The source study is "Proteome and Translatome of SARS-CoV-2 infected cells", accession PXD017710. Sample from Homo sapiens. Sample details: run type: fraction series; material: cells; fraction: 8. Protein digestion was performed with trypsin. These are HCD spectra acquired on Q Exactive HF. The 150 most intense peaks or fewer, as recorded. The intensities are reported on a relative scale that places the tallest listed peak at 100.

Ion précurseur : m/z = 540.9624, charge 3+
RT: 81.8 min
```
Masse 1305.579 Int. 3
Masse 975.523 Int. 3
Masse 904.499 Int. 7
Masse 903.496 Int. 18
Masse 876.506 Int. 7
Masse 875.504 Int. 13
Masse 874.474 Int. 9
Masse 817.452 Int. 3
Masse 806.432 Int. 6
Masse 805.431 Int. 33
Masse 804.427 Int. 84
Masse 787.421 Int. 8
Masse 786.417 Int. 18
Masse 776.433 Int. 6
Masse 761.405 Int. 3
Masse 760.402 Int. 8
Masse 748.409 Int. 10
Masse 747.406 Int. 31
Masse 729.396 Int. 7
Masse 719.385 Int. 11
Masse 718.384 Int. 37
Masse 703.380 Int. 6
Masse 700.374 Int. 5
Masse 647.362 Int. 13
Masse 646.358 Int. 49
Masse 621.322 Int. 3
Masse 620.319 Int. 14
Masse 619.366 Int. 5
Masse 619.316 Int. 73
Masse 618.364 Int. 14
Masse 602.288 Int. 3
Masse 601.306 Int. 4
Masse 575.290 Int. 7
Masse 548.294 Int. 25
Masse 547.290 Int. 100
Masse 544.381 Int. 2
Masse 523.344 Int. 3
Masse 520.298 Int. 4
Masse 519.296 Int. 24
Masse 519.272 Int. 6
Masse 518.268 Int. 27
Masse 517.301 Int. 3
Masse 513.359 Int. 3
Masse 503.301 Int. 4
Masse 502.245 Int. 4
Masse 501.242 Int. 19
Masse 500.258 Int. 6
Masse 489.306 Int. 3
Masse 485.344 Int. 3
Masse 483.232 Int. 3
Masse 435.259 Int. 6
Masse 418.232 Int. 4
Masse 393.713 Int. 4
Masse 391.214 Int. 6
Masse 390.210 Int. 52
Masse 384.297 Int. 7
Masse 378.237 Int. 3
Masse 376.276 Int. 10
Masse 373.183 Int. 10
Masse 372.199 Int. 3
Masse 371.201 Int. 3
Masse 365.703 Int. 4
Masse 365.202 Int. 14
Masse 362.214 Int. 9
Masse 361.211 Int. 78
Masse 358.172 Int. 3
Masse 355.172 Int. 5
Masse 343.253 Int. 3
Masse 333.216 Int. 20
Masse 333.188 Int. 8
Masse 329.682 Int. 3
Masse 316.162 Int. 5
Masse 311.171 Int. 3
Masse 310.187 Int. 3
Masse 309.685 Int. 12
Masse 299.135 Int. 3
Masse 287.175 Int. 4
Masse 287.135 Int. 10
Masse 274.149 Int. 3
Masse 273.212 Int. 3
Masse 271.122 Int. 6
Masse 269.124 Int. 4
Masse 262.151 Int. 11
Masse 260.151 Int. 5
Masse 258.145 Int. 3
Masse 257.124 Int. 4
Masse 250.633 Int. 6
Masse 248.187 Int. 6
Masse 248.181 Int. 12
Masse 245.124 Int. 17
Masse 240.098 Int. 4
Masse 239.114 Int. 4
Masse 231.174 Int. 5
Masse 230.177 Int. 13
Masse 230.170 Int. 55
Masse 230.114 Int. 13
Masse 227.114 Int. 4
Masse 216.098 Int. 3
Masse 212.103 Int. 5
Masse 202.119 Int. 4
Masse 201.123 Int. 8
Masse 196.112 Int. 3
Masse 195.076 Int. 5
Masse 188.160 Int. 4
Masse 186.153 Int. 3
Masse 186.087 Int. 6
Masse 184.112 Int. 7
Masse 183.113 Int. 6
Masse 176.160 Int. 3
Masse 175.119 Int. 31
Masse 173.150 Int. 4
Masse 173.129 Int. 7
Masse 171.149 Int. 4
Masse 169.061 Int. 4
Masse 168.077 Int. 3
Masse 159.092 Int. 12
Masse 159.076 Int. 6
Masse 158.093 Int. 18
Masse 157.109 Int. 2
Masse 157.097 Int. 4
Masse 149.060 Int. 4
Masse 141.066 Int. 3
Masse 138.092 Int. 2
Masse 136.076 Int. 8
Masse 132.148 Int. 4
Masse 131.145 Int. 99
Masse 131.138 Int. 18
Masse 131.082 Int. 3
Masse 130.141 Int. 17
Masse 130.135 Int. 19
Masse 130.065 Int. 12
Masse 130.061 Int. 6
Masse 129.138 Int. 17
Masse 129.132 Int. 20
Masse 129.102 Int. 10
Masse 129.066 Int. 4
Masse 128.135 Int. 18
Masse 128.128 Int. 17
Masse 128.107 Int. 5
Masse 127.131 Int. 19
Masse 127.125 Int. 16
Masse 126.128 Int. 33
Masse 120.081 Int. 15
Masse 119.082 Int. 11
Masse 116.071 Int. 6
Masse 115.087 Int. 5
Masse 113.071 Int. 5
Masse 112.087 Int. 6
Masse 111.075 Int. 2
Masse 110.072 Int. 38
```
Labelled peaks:
mz,ion
112.09,immonium R-NH3
126.13,reporter
127.13,reporter
127.13,reporter
128.13,reporter
128.14,reporter
129.07,int. GA
129.10,int. GV-CO
129.13,reporter
129.14,reporter
130.14,reporter
130.14,reporter
131.08,int. TG-CO
131.14,reporter
131.15,reporter
132.15,reporter 13C
141.07,int. TG-H2O
157.10,int. GV
157.11,y(1)-H2O
158.09,y(1)-NH3
159.08,int. TG
159.09,immonium W
173.13,int. VT-CO
175.12,y(1)
183.11,int. VT-H2O
186.09,int. QG
201.12,int. VT
202.12,int. TQ-CO
212.10,int. TQ-H2O
216.10,int. GAS
230.11,int. TQ
230.17,cleaved tag
231.17,cleaved tag 13C
245.12,y(2)-NH3
250.63,y(5)-H2O 2+
257.12,int. QGA
258.15,int. VTG
262.15,y(2)
269.12,int. TQG-H2O
287.14,int. TQG
316.16,y(3)-NH3
333.19,y(3)
333.22,a(1)
358.17,int. TQGA
361.21,b(1)
362.21,b(1) 13C
372.20,y(4)-H2O
373.18,y(4)-NH3
390.21,y(4)
391.21,y(4) 13C
500.26,y(5)-H2O
501.24,y(5)-NH3
502.25,y(5)-NH3 13C
518.27,y(5)
519.27,y(5) 13C
519.30,a(2)
520.30,a(2) 13C
547.29,b(2)
548.29,b(2) 13C
601.31,y(6)-H2O
602.29,y(6)-NH3
618.36,a(3)
619.32,y(6)
619.37,a(3) 13C
620.32,y(6) 13C
621.32,y(6) 13C2
646.36,b(3)
647.36,b(3) 13C
700.37,y(7)-H2O
718.38,y(7)
719.39,y(7) 13C
729.40,b(4)-H2O
747.41,b(4)
748.41,b(4) 13C
776.43,a(5)
786.42,b(5)-H2O
787.42,b(5)-H2O 13C
804.43,b(5)
805.43,b(5) 13C
806.43,b(5) 13C2
817.45,y(8)
874.47,y(9)
875.50,a(6)
876.51,a(6) 13C
903.50,b(6)
904.50,b(6) 13C
975.52,y(10)
Leading candidate: (tmt)-MWVTGVVTQGASR
Match confidence: confident, 99%
Precursor error: -0.2 ppm
From protein: Lactadherin (MFGE8, Q08431)
Neutral mass: 1619.865 Da